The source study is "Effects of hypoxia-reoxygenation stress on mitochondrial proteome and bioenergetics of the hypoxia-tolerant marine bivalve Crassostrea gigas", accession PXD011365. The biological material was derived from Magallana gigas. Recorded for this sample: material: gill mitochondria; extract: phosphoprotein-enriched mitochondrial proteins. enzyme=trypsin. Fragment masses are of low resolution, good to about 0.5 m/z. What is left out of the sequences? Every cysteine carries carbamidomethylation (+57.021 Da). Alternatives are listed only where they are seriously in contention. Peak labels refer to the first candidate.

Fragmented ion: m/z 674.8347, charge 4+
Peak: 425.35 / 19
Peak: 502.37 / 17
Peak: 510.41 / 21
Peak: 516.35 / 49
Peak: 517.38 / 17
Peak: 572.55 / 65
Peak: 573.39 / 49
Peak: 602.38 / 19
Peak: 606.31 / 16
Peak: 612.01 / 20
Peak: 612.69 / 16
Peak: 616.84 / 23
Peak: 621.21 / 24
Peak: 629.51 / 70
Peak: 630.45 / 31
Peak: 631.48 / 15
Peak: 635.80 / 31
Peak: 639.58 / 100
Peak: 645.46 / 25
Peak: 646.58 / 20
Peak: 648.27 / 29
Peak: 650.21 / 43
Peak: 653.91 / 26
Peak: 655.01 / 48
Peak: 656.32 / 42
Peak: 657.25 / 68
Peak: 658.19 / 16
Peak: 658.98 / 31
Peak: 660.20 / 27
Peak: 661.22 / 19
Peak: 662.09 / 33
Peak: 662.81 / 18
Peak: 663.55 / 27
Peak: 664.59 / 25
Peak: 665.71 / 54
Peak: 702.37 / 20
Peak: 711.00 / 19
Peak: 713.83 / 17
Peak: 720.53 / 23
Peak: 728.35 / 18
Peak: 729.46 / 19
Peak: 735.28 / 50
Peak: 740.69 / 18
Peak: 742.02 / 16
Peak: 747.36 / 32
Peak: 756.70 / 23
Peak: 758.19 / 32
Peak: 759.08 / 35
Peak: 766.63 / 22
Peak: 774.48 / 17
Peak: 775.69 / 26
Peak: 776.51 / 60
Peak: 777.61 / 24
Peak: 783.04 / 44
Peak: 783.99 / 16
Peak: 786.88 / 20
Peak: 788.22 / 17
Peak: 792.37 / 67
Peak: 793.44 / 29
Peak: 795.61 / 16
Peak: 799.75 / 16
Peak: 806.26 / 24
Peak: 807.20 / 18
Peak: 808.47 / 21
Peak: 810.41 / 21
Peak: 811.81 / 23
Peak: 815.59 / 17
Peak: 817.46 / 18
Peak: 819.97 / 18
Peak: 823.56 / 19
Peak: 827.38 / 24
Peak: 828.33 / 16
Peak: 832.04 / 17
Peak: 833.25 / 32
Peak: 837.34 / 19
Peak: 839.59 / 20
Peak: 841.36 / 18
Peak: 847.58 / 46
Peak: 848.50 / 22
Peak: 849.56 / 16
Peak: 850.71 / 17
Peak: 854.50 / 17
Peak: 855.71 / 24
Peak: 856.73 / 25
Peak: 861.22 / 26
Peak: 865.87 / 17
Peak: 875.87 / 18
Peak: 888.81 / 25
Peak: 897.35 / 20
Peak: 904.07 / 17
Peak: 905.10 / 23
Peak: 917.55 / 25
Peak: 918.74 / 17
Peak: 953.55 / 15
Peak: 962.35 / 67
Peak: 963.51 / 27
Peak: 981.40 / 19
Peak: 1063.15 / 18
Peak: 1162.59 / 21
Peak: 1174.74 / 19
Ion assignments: 735.28 (y5), 792.37 (y6), 655.01 (y12^2+), 747.36 (y14^2+), 783.04 (y15^2+), 839.59 (y16^2+), 621.21 (b5), 510.41 (b9^2+), 861.22 (b17^2+), 917.55 (b18^2+), 1063.15 (b21^2+), 425.35 (y3 or b7^2+), 793.44 (y6 13C)
Interpretation: FKTEDEVVALANATSSGLAGYFYSR
Assignment confidence: confident
PTMs: none
Molecular formula: C121H182N30O40
Calculated monoisotopic mass: 2695.3130 Da
Precursor mass error: -1.2 ppm
Bond coverage: 10 of 24
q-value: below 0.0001